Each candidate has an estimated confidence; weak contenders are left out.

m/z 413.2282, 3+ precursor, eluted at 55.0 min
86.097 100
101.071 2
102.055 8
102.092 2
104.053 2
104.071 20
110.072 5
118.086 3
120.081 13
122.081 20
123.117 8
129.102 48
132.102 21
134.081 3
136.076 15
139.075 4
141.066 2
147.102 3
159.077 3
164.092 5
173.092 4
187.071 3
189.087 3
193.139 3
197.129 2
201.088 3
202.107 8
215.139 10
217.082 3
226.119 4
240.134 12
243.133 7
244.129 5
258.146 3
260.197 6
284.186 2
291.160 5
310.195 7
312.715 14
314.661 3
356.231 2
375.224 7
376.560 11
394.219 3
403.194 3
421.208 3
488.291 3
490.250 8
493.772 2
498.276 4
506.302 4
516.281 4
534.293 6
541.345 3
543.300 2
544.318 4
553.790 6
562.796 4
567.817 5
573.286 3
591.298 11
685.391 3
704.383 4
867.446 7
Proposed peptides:
#1 LEKYLTDDKL | 0.99
Mods: none; Chemical formula: C56H92N12O19; Precursor error: +2.1 ppm; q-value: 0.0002; Protein's organism: Homo sapiens; Residues whose order the peaks leave open: none
What each peak is:
86.097 100 imm L/I
101.071 2 ?
102.055 8 imm E
102.092 2 ?
104.053 2 ?
104.071 20 ?
110.072 5 ?
118.086 3 ?
120.081 13 ?
122.081 20 ?
123.117 8 ?
129.102 48 ?
132.102 21 y1+
134.081 3 ?
136.076 15 imm Y
139.075 4 ?
141.066 2 ?
147.102 3 ?
159.077 3 ?
164.092 5 ?
173.092 4 ?
187.071 3 ?
189.087 3 int. TD-CO
193.139 3 ?
197.129 2 ?
201.088 3 ?
202.107 8 ?
215.139 10 a2+
217.082 3 int. TD
226.119 4 ?
240.134 12 int. EK-H2O
243.133 7 b2+
244.129 5 int. DK
258.146 3 int. EK
260.197 6 y2+
284.186 2 ?
291.160 5 ?
310.195 7 ?
312.715 14 ?
314.661 3 ?
356.231 2 ?
375.224 7 y3+
376.560 11 ?
394.219 3 ?
403.194 3 ?
421.208 3 int. EKY
488.291 3 ?
490.250 8 y4+
493.772 2 ?
498.276 4 y8++
506.302 4 ?
516.281 4 b4-H2O+
534.293 6 b4+
541.345 3 ?
543.300 2 ?
544.318 4 ?
553.790 6 b9++
562.796 4 y9++
567.817 5 ?
573.286 3 y5-H2O+
591.298 11 y5+
685.391 3 ?
704.383 4 y6+
867.446 7 y7+

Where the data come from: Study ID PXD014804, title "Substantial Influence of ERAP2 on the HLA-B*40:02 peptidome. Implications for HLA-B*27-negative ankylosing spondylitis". The sample was obtained from Homo sapiens. HLA class I peptides immunopurified from 1x10^9 cells with W6/32 antibody, eluted with 1% TFA, 5 kDa filtered; Reprosil C18-Aqua capillary column, 180 min 7-40% acetonitrile gradient, Q Exactive Plus data-dependent MS/MS. Recorded for this sample: strain: HMy2.C1R transfected with HLA-B*40:02; material: B lymphoblastoid cells; extract: HLA class I-bound peptides (W6/32 immunoaffinity, acid elution). Enzyme: none (no digestion step). Fragmentation mode: HCD.